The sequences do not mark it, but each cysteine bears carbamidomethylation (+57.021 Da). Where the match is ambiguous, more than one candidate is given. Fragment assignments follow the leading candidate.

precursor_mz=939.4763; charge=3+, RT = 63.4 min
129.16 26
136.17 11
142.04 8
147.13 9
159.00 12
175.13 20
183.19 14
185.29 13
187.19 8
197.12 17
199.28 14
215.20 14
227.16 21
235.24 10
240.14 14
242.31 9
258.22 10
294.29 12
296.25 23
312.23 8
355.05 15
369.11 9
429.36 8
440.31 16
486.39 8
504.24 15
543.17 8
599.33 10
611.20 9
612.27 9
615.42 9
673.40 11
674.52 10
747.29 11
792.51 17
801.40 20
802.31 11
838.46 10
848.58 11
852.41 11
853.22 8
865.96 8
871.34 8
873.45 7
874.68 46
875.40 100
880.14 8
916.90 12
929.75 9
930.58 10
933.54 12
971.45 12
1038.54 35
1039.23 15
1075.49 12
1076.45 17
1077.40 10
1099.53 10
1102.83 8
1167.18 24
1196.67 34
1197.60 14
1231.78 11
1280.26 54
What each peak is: y1 +R (175.13); y9 (1099.53); y10 +P (1196.67); y17 2+ (1038.54); y19 2+ +KE (1167.18); y20 2+ +E (1231.78); y21 2+ +P (1280.26); b2 +EQ (258.22); b3 +P (355.05); b7 (838.46); b2-H2O (240.14); y8 2+ or b8-H2O 2+ (486.39); y5-NH3 or y10 2+ (599.33); y8 or b8-H2O (971.45); prec-H2O 3+ (933.54); immonium Y (136.17); y10 13C (1197.60)
Suggested sequence: EQPEKEPELQQYVPQLQNNTILR and a sodium ion in place of a proton (+21.982 Da), position not fixed by the fragments
Certainty: 90%
Taxon: Homo sapiens
Observed mass: 2815.407 Da

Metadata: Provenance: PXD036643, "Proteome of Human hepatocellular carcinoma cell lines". Source organism: Homo sapiens. Experimental condition: run type: fraction series; strain: HCCLM3; material: cultured cells; health: hepatocellular carcinoma; medium: DMEM with 10% fetal bovine serum; extract: whole-cell lysate tryptic peptides, high-pH reversed-phase fractionated; fraction: 5. Cleaved with trypsin. Fragmentation was carried out by HCD, with Q Exactive HF as the instrument. Fragment m/z values are accurate only to about 0.5.